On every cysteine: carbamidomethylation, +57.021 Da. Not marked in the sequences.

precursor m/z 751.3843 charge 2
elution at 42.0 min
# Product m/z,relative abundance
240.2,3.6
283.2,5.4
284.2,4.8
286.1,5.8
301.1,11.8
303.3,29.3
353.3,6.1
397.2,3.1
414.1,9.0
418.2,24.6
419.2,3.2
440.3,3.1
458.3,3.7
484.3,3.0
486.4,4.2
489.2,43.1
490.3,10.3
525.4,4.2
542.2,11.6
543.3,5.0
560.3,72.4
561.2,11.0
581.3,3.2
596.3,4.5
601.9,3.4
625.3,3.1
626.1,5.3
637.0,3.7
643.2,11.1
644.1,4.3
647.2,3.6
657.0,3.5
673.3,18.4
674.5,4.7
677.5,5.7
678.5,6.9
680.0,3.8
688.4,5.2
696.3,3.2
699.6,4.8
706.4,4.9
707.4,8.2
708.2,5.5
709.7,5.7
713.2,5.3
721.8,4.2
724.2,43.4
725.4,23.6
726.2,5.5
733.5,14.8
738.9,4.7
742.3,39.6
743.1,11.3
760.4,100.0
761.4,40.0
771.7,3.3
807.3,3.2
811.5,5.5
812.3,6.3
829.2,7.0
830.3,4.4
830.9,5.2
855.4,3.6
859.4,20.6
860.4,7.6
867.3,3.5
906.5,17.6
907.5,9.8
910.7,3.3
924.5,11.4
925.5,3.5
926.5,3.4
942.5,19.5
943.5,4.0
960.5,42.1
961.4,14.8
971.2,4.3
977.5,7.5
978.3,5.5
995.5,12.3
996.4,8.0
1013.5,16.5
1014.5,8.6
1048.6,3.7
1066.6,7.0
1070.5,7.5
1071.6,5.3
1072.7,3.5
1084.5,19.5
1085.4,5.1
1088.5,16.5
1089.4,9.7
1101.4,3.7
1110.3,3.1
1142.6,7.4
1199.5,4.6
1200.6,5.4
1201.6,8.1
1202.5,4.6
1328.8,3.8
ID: DGQLQTVSLAADQR (confidence 99%)
Modifications: none; Calculated mass: 1500.7532 Da; Precursor mass error: +0.5 ppm; Intensity explained: 62%; Neutral mass: 1500.754 Da; Residues the ladder does not order: D1-Q3, Q13-R14
Peak labels: 301.1 b3+, 303.3 y2+, 397.2 b4-NH3+, 414.1 b4+, 418.2 y3+, 419.2 y3+ M+1, 489.2 y4+, 490.3 y4+ M+1, 542.2 b5+, 560.3 y5+, 561.2 y5+ M+1, 625.3 b6-H2O+, 643.2 b6+, 644.1 b6+ M+1, 673.3 y6+, 674.5 y6+ M+1, 760.4 y7+, 761.4 y7+ M+1, 811.5 b8-H2O+, 812.3 b8-NH3+, 859.4 y8+, 860.4 y8+ M+1, 924.5 b9-H2O+, 942.5 b9+, 960.5 y9+, 961.4 y9+ M+1, 995.5 b10-H2O+, 1013.5 b10+, 1014.5 b10+ M+1, 1066.6 b11-H2O+, 1070.5 y10-H2O+, 1071.6 y10-H2O+ M+1, 1084.5 b11+, 1085.4 b11+ M+1, 1088.5 y10+, 1089.4 y10+ M+1, 1199.5 b12+, 1201.6 y11+, 1202.5 y11+ M+1

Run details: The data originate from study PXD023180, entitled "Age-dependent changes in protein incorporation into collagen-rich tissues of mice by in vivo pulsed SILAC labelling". Material from Mus musculus was analysed. The sample: treatment: pulsed SILAC heavy lysine diet. The peptides come from proteins digested with trypsin. The fragments were produced by CID. Fragment tolerance: 0.5 m/z.